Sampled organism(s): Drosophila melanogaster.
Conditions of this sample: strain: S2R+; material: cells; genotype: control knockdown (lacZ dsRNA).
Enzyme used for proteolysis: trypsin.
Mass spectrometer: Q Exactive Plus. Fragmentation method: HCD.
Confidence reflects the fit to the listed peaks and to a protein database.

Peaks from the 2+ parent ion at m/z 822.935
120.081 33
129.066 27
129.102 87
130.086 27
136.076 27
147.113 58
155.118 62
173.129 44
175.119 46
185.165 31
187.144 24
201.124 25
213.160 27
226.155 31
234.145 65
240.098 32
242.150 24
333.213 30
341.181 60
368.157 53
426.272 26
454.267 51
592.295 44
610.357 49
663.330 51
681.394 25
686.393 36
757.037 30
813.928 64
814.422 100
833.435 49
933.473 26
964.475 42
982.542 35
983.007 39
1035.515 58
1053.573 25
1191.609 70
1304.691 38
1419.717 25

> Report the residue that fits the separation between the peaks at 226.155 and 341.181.
Peak-to-peak difference 115.026; matches aspartate (D), residue mass 115.027.

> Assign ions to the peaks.
  147.113 y_1 +K
  234.145 y_2 +S
  333.213 y_3 +V
  592.295 y_6 +GSD
  663.330 y_7 +A
  833.435 y_9 +GI
  964.475 y_10 +M
  1035.515 y_11 +A
  1191.609 y_13 +GV
  1304.691 y_14 +I
  1419.717 y_15 +D
  155.118 b_1 +[Delta:H(2)C(2)]-K
  226.155 b_2 +A
  341.181 b_3 +D
  454.267 b_4 +I
  610.357 b_6 +GV
  681.394 b_7 +A
  982.542 b_10 +MGI
  1053.573 b_11 +A
  129.102 y_1-18
  130.086 y_1-17
  426.272 a_4
  813.928 p-18^2
  814.422 p-17^2
  129.066 internal AG
  242.150 internal GIA

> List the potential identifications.
* [Delta:H(2)C(2)]-KADIGVAMGIAGSDVSK (prob. 90%)

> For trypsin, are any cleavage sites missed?
1, located after K1.

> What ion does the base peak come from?
Ion p-17^2 is the peak at m/z 814.422: the whole peptide after loss of ammonia.